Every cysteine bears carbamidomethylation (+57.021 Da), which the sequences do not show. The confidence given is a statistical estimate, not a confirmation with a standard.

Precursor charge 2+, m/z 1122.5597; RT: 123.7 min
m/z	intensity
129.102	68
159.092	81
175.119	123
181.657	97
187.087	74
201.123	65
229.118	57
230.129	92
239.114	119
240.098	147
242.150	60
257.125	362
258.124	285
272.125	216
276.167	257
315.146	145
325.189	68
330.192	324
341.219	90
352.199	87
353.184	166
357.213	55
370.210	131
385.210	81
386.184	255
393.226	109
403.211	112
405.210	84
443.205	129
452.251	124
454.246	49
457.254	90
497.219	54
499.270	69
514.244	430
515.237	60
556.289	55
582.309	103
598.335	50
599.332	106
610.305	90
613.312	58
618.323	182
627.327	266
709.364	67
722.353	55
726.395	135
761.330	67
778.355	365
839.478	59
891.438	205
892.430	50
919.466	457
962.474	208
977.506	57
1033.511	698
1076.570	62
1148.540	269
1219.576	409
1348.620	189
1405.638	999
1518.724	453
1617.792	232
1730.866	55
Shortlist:
1. AWQQIVLGEADAAICGGVETR	99%
PTMs: only the fixed ones; Theoretical neutral mass: 2243.1005 Da; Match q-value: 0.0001; Source protein: 3-oxoacyl-[acyl-carrier-protein] synthase 2 (kasB, P9WQD7); Residues: 180-200; Species: Mycobacterium tuberculosis; Measured neutral mass: 2243.105 Da; Residues the ladder does not order: A1-W2, G16-V18
Fragment annotation: 175.119: y1, 276.167: y2, 405.210: y3, 618.323: y6, 778.355: y7, 891.438: y8, 962.474: y9, 1033.511: y10, 1148.540: y11, 1219.576: y12, 1348.620: y13, 1405.638: y14, 1518.724: y15, 1617.792: y16, 1730.866: y17, 258.124: b2, 386.184: b3, 514.244: b4, 627.327: b5, 726.395: b6, 839.478: b7, 761.330: y7-NH3, 497.219: b4-NH3, 610.305: b5-NH3, 709.364: b6-NH3, 230.129: a2, 599.332: a5, 201.123: int. VE-CO, 229.118: int. VE, 242.150: int. QI, 257.125: int. QQ, 315.146: int. WQ, 341.219: int. QIV, 370.210: int. QQI, 443.205: int. WQQ, 556.289: int. WQQI, 159.092: immonium W

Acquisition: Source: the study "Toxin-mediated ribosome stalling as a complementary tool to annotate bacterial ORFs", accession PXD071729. Taxonomy: Mycobacterium tuberculosis H37Rv. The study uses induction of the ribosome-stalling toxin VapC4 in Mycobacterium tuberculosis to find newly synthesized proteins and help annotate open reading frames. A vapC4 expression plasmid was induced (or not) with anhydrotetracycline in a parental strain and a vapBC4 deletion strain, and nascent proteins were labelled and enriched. The peptides result from digestion with trypsin. Measurements were performed with Orbitrap Eclipse as the instrument.